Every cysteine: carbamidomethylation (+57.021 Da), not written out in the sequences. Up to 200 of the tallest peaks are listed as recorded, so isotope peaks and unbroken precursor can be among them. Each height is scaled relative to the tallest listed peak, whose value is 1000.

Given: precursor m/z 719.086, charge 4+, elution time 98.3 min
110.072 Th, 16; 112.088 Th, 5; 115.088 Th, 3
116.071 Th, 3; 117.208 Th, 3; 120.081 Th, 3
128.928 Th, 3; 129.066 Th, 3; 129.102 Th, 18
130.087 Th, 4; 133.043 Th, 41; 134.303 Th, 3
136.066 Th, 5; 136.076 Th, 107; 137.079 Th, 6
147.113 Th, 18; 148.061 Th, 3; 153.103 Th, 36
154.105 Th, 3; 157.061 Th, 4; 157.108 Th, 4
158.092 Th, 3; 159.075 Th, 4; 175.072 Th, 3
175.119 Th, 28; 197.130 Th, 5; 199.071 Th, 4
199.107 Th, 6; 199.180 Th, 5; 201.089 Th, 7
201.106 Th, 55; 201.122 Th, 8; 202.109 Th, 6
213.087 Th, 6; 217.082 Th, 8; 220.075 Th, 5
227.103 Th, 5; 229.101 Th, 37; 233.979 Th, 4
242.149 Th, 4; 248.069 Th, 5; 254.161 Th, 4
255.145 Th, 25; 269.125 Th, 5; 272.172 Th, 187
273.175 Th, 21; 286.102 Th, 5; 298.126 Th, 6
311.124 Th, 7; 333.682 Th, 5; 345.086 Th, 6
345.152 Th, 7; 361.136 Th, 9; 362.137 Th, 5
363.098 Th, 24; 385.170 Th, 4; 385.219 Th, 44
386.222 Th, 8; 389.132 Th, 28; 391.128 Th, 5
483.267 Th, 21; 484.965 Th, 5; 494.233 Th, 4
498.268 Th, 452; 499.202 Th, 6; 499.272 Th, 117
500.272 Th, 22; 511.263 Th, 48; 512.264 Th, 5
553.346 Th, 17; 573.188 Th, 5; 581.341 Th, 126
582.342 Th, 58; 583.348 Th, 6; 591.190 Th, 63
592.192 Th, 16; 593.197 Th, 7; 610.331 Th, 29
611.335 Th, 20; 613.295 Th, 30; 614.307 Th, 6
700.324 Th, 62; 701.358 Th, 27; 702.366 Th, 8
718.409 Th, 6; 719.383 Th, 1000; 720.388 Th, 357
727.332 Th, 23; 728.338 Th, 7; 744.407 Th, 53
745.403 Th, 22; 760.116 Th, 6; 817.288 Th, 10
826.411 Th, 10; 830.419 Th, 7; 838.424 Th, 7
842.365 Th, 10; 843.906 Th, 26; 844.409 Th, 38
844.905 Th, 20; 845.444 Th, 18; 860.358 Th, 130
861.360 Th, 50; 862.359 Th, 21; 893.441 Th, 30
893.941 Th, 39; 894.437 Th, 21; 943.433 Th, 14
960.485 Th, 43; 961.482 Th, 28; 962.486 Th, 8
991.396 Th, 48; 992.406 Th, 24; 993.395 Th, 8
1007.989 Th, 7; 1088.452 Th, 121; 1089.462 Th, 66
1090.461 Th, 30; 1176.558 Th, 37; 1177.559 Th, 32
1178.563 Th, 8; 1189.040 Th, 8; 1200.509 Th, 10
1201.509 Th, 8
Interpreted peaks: 175.119 (y1 +R), 272.172 (y2 +P), 498.268 (y4 +PE), 613.295 (y5 +D), 700.324 (y6 +S), 860.358 (y7 +C), 991.396 (y8 +M), 1088.452 (y9 +P), 385.219 (b3 +REV), 581.341 (b5 +PV), 744.407 (b6 +Y), 845.444 (b7 +T), 960.485 (b8 +D), 1176.558 (b10 +SE), 843.906 (b14^2), 893.441 (b15^2 +V), 157.108 (y1-H2O), 158.092 (y1-NH3), 254.161 (y2-H2O), 255.145 (y2-NH3), 269.125 (b2-NH3), 553.346 (a5), 197.130 (int. VP), 199.071 (int. TD-H2O), 199.107 (int. EP-CO), 201.106 (int. PM-CO), 213.087 (int. DP), 217.082 (int. TD), 220.075 (int. CS-CO), 227.103 (int. EP), 229.101 (int. PM), 248.069 (int. CS), 345.086 (int. CSD-H2O), 363.098 (int. CSD), 389.132 (int. PMC), 511.263 (int. EPRQ), 591.190 (int. PMCSD), 610.331 (int. PRQEV), 112.088 (imm R-NH3), 133.043 (imm C(cam)), 136.076 (imm Y), 137.079 (imm Y M+1), 202.109 (int. PM-CO M+1), 273.175 (y2 M+1), 386.222 (b3 M+1), 499.272 (y4 M+1), 500.272 (y4 M+2), 512.264 (int. EPRQ M+1), 582.342 (b5 M+1), 583.348 (b5 M+2), 592.192 (int. PMCSD M+1), 593.197 (int. PMCSD M+2), 611.335 (int. PRQEV M+1), 844.409 (b14^2 M+1), 844.905 (b14^2 M+2), 861.360 (y7 M+1), 862.359 (y7 M+2), 893.941 (b15^2 M+1), 894.437 (b15^2 M+2), 961.482 (b8 M+1), 962.486 (b8 M+2), 992.406 (y8 M+1), 1089.462 (y9 M+1), 1090.461 (y9 M+2), 1177.559 (b10 M+1), 1178.563 (b10 M+2)
Hits: {"REVPVYTDSEPRQEVPMCSDPEPR": "99%"}
Calculated monoisotopic mass: 2872.3120 Da
Share of listed intensity explained: 59%
Backbone bonds with an ion: 15 of 23
Taxon: Homo sapiens
Order taken from the database: R1-V3, P4-V5, S9-E10, P11-E14, P21-E22

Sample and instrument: The sample material stems from Homo sapiens. Recorded for this sample: strain: HEK293T; material: cells; method: Q Exactive, data-dependent MS/MS. Digestion: trypsin. Fragmentation: HCD.